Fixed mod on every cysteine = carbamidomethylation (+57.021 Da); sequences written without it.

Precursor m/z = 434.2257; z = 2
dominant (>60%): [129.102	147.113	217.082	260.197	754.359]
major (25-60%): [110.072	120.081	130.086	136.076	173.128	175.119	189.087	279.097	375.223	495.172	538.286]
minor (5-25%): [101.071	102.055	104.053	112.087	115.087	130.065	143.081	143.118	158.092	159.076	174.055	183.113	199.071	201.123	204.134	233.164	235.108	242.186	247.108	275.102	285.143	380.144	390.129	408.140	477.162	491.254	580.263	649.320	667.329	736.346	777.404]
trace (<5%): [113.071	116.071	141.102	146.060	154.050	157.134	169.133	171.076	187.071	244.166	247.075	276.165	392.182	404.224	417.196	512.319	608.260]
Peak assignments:
* 147.113 = y1 +K
* 260.197 = y2 +L
* 375.223 = y3 +D
* 538.286 = y4 +Y
* 667.329 = y5 +E
* 754.359 = y6 +S
* 201.123 = b2 +IS
* 608.260 = b5 +EYD
* 129.102 = y1-H2O
* 130.086 = y1-NH3
* 242.186 = y2-H2O
* 649.320 = y5-H2O
* 736.346 = y6-H2O
* 183.113 = b2-H2O
* 173.128 = a2
* 580.263 = a5
* 189.087 = internal SE-CO
* 199.071 = internal SE-H2O
* 217.082 = internal SE
* 279.097 = internal YD
* 380.144 = internal SEY
* 390.129 = internal EYD-H2O
* 392.182 = internal YDL
* 408.140 = internal EYD
* 495.172 = internal SEYD
* 102.055 = Imm-E
* 136.076 = Imm-Y
Likeliest peptide: ISEYDLK
Match confidence: 0.99
Mods: none
Calculated monoisotopic mass: 866.4385 Da
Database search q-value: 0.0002
From protein: DNA sliding clamp PCNA (pcn, Q7SF71)
Position in protein: 111-117
Taxon: Neurospora crassa
Neutral mass: 866.437 Da
Order not fixed by the main ion series: none

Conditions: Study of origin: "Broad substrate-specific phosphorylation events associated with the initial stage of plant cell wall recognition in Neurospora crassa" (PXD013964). Organism(s): Neurospora crassa. Sample details: strain: FGSC 2489; genotype: wild type; medium: Vogel's salts, pre-grown on 2% sucrose; treatment: glucomannodextrins; dose: 2 mM; time: 2 minute. Proteins were subjected to digestion with trypsin. The data come from Q Exactive.